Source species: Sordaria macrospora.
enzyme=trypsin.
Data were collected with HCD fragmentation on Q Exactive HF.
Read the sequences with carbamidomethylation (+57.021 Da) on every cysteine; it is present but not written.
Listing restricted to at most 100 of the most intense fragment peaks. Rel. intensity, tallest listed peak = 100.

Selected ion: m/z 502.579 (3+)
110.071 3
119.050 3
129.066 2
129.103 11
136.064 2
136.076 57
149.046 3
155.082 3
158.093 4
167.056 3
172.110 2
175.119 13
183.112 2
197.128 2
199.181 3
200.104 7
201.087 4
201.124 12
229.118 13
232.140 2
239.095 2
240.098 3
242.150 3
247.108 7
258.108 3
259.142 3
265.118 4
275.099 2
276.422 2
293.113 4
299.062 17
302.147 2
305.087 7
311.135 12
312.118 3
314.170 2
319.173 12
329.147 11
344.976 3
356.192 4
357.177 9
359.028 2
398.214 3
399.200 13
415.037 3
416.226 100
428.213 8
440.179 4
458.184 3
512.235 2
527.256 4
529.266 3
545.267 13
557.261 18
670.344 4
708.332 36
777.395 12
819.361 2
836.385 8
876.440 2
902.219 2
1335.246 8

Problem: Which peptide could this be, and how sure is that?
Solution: VEQAEIQYEPSGR
Confidence: confident, 99%

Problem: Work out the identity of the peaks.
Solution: imm(Y) at 136.076, y1-17 at 158.093, y1 at 175.119, y4-17^2 at 200.104, int(AE) at 201.087, a2 at 201.124, b2 at 229.118, y2 at 232.140, int(EQ-18) at 240.098, int(IQ) at 242.150, int(EQ) at 258.108, int(YE-28) at 265.118, int(YE) at 293.113, y3-17 at 302.147, int(EQA-18) at 311.135, int(AEI) at 314.170, y3 at 319.173, int(EQA) at 329.147, b3 at 357.177, y4-18 at 398.214, y4-17 at 399.200, y4 at 416.226, b4 at 428.213, y5-18 at 527.256, a5 at 529.266, y5 at 545.267, b5 at 557.261, b6 at 670.344, y6 at 708.332, y7-17 at 819.361, y7 at 836.385

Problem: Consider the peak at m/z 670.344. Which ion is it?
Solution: Identity of m/z 670.344: b6 - the first 6 residues (VEQAEI), charge 1+.